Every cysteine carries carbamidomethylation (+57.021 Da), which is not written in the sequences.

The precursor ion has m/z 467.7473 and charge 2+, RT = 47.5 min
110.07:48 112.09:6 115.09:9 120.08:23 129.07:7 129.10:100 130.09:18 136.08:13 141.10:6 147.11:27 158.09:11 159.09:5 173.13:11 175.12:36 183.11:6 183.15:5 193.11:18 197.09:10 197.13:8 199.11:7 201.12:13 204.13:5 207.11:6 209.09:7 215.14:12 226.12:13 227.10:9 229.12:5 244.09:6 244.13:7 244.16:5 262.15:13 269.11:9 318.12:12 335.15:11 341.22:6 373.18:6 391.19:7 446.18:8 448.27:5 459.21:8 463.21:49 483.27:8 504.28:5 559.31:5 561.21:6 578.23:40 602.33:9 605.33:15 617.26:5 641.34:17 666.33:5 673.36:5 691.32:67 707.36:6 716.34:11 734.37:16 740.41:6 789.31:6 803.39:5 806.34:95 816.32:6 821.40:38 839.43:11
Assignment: ISETIESR (99%)
Elemental formula: C38H67N11O16
Theoretical neutral mass: 933.4767 Da
Error: +3.6 ppm
Matched intensity: 20%
Backbone bonds with an ion: 7 of 7
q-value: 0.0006
Order taken from the database: none
Peaks accounted for:
110.07 48 unknown
112.09 6 R-NH3 immonium
115.09 9 unknown
120.08 23 unknown
129.07 7 unknown
129.10 100 unknown
130.09 18 unknown
136.08 13 unknown
141.10 6 unknown
147.11 27 unknown
158.09 11 y(1)-NH3
159.09 5 unknown
173.13 11 a(2)
175.12 36 y(1)
183.11 6 b(2)-H2O
183.15 5 unknown
193.11 18 unknown
197.09 10 unknown
197.13 8 unknown
199.11 7 unknown
201.12 13 b(2)
204.13 5 unknown
207.11 6 unknown
209.09 7 unknown
215.14 12 unknown
226.12 13 unknown
227.10 9 unknown
229.12 5 unknown
244.09 6 unknown
244.13 7 y(4)-NH3²⁺
244.16 5 unknown
262.15 13 y(2)
269.11 9 unknown
318.12 12 unknown
335.15 11 unknown
341.22 6 unknown
373.18 6 y(3)-H2O
391.19 7 y(3)
446.18 8 unknown
448.27 5 unknown
459.21 8 unknown
463.21 49 unknown
483.27 8 unknown
504.28 5 y(4)
559.31 5 unknown
561.21 6 unknown
578.23 40 unknown
602.33 9 unknown
605.33 15 y(5)
617.26 5 unknown
641.34 17 unknown
666.33 5 unknown
673.36 5 unknown
691.32 67 unknown
707.36 6 unknown
716.34 11 unknown
734.37 16 y(6)
740.41 6 unknown
789.31 6 unknown
803.39 5 y(7)-H2O
806.34 95 unknown
816.32 6 unknown
821.40 38 y(7)
839.43 11 unknown

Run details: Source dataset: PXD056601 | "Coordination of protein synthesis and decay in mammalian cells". Sampled organism(s): Mus musculus. The sample was digested using trypsin. The fragmentation method was HCD, and the measurements were made on Orbitrap Exploris 480.